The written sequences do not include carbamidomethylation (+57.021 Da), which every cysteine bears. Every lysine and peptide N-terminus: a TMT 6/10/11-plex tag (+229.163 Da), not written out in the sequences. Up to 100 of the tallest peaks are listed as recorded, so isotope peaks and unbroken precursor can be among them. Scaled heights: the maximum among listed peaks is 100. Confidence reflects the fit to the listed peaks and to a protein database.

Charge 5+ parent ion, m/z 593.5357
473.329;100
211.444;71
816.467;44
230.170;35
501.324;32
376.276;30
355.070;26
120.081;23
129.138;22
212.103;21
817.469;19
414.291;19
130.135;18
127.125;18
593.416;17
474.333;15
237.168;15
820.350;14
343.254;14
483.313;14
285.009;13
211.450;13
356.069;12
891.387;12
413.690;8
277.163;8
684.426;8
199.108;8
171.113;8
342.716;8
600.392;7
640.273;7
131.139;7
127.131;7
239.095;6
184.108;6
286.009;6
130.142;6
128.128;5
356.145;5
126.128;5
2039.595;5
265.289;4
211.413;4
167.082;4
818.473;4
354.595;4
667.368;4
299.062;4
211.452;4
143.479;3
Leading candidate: IASVTDIPEEFHVSLLTPTPNPK
P(correct): 90%
Could also be: none in contention
Chemical formula: C130[13C]8H221N29[15N]2O40 | Precursor error: -0.0 ppm | Explained intensity: 69% | Protein match: Aldehyde oxidase 3 (Aox3, G3X982) | Organism: Mus musculus | Observed mass: 2962.642 Da
Assignments:
- F immonium, 120.081
- tag reporter, 126.128
- tag reporter, 127.125
- tag reporter, 127.131
- tag reporter, 128.128
- tag reporter, 129.138
- tag reporter, 130.135
- tag reporter, 130.142
- tag reporter, 131.139
- int(TP-CO), 171.113
- int(PN-CO), 184.108
- int(TP), 199.108
- int(PN), 212.103
- cleaved tag, 230.170
- y(2)^2+, 237.168
- y(4)^2+, 342.716
- b(1), 343.254
- int(PEE), 356.145
- y(1), 376.276
- b(2), 414.291
- y(2), 473.329
- y(2) isotope, 474.333
- b(3)-H2O, 483.313
- b(3), 501.324
- b(4), 600.392
- int(PEEFH), 640.273
- y(4), 684.426
- b(6), 816.467
- b(6) isotope, 817.469
- b(6) 2nd isotope, 818.473

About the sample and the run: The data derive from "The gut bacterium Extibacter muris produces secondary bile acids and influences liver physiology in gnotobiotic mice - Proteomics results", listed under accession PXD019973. The material is from Mus musculus. The sample: material: liver. Enzymatic digestion was performed using trypsin. Recorded on Q Exactive HF.